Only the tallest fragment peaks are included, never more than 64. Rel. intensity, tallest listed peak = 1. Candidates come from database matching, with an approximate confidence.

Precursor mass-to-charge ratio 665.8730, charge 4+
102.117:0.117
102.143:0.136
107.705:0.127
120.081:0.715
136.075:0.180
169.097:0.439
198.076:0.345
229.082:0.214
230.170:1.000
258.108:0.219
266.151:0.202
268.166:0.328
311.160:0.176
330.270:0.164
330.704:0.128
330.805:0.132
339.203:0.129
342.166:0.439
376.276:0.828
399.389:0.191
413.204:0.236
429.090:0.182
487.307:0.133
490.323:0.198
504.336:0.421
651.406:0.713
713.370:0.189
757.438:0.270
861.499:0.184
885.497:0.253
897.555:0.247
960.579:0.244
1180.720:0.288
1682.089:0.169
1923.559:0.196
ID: [Acetyl]-ADLANEEK[TMT6plex]PAVAPSVFVFQK[TMT6plex] (highly likely)
Modifications: acetylation on the N-terminus, a TMT 6/10/11-plex tag on K8 and a TMT 6/10/11-plex tag on K20 | Molecular formula: C117[13C]8H196N26[15N]2O35 | Monoisotopic mass: 2659.4627 Da | Mass error: +0.1 ppm | Explained intensity: 51% | Neutral mass: 2659.463 Da | Order not fixed by the main ion series: A1-D2, N5-V17
Ion assignments: {"120.081": "imm F", "229.082": "b2+", "230.170": "cleaved tag", "268.166": "PAV internal", "339.203": "PAVA internal", "342.166": "b3+", "376.276": "y1+", "413.204": "b4+", "487.307": "y2-NH3+", "504.336": "y2+", "651.406": "y3+"}

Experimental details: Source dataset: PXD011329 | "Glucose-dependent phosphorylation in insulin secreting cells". The sample was sourced from Rattus norvegicus. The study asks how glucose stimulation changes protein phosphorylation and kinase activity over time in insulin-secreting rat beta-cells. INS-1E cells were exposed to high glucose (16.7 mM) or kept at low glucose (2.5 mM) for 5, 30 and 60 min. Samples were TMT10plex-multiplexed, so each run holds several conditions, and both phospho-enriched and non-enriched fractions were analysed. Experimental condition: strain: INS-1E; material: cell lysate; medium: Krebs-Ringer bicarbonate HEPES buffer; multiplexed conditions: high glucose 16.7 mM and low glucose 2.5 mM at 5, 30 and 60 min. Proteolytic enzyme: trypsin. What were the spectra measured on? LTQ Orbitrap Elite.